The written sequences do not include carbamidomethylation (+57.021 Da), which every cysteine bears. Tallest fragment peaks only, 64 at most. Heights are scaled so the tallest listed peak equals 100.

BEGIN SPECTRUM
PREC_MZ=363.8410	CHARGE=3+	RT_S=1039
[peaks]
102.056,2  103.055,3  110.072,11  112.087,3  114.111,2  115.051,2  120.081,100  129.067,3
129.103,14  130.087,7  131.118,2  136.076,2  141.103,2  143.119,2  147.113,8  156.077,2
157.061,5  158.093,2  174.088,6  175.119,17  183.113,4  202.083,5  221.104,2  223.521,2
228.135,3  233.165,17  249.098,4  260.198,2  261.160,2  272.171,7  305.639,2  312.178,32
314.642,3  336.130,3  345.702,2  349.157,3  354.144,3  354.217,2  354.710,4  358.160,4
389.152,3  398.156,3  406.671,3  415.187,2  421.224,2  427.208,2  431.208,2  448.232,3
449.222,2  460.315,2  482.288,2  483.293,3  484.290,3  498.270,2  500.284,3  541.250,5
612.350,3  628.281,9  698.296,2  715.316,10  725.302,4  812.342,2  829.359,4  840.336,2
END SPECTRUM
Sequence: FLNSSNDHR (0.99)
Mods: none | Chemical formula: C45H68N16O16 | Precursor mass error: +1.1 ppm | Explained intensity: 66%
Ions assigned:
110.072,imm H
112.087,imm R-NH3
120.081,imm F
158.093,y1-NH3
174.088,internal-NS-CO
175.119,y1
202.083,internal-NS
228.135,internal-LN
233.165,a2
261.160,b2
305.639,y5-H2O(2+)
312.178,y2
314.642,y5(2+)
349.157,y6-H2O(2+)
358.160,y6(2+)
406.671,y7-NH3(2+)
415.187,y7(2+)
427.208,y3
541.250,y4
628.281,y5
698.296,y6-NH3
715.316,y6
829.359,y7

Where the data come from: Sample origin: Homo sapiens. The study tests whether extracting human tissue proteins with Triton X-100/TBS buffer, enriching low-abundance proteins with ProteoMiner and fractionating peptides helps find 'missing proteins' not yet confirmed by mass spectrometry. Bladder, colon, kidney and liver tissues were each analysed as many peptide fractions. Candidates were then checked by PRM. Conditions of this sample: material: liver tissue; method: LC-MS/MS, Q Exactive HF. The protease here was trypsin. Fragmentation mode: HCD.